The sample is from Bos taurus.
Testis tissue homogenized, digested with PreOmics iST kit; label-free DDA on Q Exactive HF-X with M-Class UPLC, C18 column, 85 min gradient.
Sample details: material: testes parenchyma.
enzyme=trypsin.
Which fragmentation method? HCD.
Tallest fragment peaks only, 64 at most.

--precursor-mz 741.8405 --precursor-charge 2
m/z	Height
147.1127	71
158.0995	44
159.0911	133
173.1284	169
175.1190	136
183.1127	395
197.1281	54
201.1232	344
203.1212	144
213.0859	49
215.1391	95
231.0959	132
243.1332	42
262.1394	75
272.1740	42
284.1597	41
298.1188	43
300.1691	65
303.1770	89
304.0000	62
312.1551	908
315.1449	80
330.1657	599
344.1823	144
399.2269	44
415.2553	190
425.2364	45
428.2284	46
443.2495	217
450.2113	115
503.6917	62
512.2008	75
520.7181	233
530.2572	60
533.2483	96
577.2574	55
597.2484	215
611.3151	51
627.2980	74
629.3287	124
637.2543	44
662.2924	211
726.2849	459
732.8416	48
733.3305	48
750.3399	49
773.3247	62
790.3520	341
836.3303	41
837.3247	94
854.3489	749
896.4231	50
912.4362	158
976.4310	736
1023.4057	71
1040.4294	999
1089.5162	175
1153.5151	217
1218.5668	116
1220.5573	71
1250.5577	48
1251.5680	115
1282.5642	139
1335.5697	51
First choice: VTEIWQEM(ox)M(ox)QR 0.99
Modified residues: oxidation on M8 and oxidation on M9; Monoisotopic mass: 1481.6643 Da; Precursor mass error: +1.5 ppm; Matched intensity: 86%; Backbone bonds with an ion: 9 of 10; Protein match: Superoxide dismutase [Cu-Zn] (SOD3, A0AAA9TFG3); Taxon: Bos taurus
Interpreted peaks:
mz,ion
1040.4294,y_7
312.1551,b_3-H2O
854.3489,y_6
976.4310,y_7-CH4SO
330.1657,b_3
726.2849,y_5
183.1127,b_2-H2O
201.1232,b_2
790.3520,y_6-CH4SO
520.7181,y_7^2
1153.5151,y_8
443.2495,b_4
597.2484,y_4
662.2924,y_5-CH4SO
415.2553,a_4
1089.5162,y_8-CH4SO
173.1284,a_2
344.1823,internal TEI
1282.5642,y_9
175.1190,y_1
159.0911,imm. W
231.0959,internal TE
629.3287,b_5
450.2113,y_3
533.2483,y_4-CH4SO
215.1391,internal EI-CO
837.3247,y_6-NH3
303.1770,y_2
315.1449,internal WQ
512.2008,y_7-NH3^2
1023.4057,y_7-NH3
300.1691,internal IW
530.2572,internal TEIW
577.2574,y_8^2
611.3151,b_5-H2O
213.0859,internal TE-H2O
733.3305,prec-NH3^2
428.2284,internal IWQ
425.2364,b_4-H2O
243.1332,internal EI
272.1740,internal IW-CO
836.3303,y_6-H2O